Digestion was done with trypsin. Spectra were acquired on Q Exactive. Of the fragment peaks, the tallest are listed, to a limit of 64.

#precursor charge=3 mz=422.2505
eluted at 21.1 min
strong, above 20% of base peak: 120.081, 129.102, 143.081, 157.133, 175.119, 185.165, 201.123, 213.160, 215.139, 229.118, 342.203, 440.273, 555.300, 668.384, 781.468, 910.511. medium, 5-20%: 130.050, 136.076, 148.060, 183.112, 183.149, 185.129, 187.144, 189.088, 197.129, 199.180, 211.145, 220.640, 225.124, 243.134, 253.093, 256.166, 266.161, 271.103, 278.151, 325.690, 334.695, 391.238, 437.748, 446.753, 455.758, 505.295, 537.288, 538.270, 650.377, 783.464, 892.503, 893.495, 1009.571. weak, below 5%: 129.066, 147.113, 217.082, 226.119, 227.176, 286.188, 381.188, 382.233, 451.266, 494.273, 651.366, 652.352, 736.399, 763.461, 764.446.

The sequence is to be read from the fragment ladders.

The uncharged mass of the precursor at m/z 422.2505 (3+) is 1263.730 Da.

y-ion ladder, read starting at the C-terminus, from H2O plus a proton (19.018):
y1 175.119: +156.101 = R
y3 440.273: +265.154 = possibly H + K (order not shown)
y4 555.300: +115.027 = D
y5 668.384: +113.084 = L/I
y6 781.468: +113.084 = L/I
y7 910.511: +129.043 = E
y8 1009.571: +99.060 = V
MH+ exceeds the last y ion by 255.17, corresponding to possibly R + V (order not shown)

From the N-terminus, the b series, with one proton (1.007) as its origin:
b2 143.081: +142.074 = perhaps A + A
b3 256.166: +113.085 = L/I

So far the sequence reads (142.074 Da)LVELLD(265.154 Da)R, with masses in place of the unread parts. Any L could be I.

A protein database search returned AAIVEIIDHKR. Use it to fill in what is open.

The gap of 142.074 is AA, calculated 142.074.
The gap of 265.154 is HK, calculated 265.154.
Total: 1263.730 Da calculated, 1263.730 Da from the precursor.

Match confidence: secure
Peak identities: b2 143.081 | int AI-CO 157.133 | y1 175.119 | int AI 185.129 | int IV-CO 185.165 | int II-CO 199.180 | int VE-CO 201.123 | int IV 213.160 | int EI-CO 215.139 | y3++ 220.640 | int EI-H2O 225.124 | int II 227.176 | int VE 229.118 | int EI 243.134 | int DH 253.093 | b3 256.166 | int HK 266.161 | y4++ 278.151 | y2-NH3 286.188 | y5-H2O++ 325.690 | y5++ 334.695 | int IVE 342.203 | int DHK 381.188 | y6-H2O++ 382.233 | y6++ 391.238 | y3 440.273 | y7-H2O++ 446.753 | y7++ 455.758 | int IDHK 494.273 | y8++ 505.295 | y4-H2O 537.288 | y4-NH3 538.270 | y4 555.300 | y5-H2O 650.377 | y5 668.384 | y6-H2O 763.461 | y6-NH3 764.446 | y6 781.468 | y7-H2O 892.503 | y7 910.511 | y8 1009.571